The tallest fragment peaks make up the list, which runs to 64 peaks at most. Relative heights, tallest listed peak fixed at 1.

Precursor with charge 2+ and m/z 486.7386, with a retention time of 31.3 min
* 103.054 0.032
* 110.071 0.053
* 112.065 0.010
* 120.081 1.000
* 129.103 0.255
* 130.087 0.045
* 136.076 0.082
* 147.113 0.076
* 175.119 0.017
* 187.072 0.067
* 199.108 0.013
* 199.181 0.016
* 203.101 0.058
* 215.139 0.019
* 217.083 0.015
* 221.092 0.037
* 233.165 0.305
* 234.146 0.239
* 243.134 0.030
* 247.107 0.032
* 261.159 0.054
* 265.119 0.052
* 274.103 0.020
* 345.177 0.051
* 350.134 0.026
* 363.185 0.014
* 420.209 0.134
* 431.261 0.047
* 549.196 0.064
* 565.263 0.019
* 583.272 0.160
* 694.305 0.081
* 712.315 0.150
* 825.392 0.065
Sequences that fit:
- FLEYGESK 99%
Mods: none
Chemical formula: C45H65N9O15
Precursor mass error: +2.7 ppm
Backbone bonds with an ion: 7 of 7
Neutral mass: 971.463 Da
Peak labels:
y1: 147.113
y2: 234.146
y3: 363.185
y4: 420.209
y5: 583.272
y6: 712.315
y7: 825.392
b2: 261.159
y1-H2O: 129.103
y1-NH3: 130.087
y3-H2O: 345.177
y5-H2O: 565.263
y6-H2O: 694.305
a2: 233.165
internal GE: 187.072
internal LE-CO: 215.139
internal ES: 217.083
internal YG: 221.092
internal LE: 243.134
internal GES: 274.103
internal EYG: 350.134
immonium F: 120.081
immonium Y: 136.076

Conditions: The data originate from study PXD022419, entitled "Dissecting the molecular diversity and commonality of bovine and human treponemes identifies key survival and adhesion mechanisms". Sample conditions: organism: Treponema pedis; material: cell pellet. Proteolysis: trypsin. Run on Q Exactive.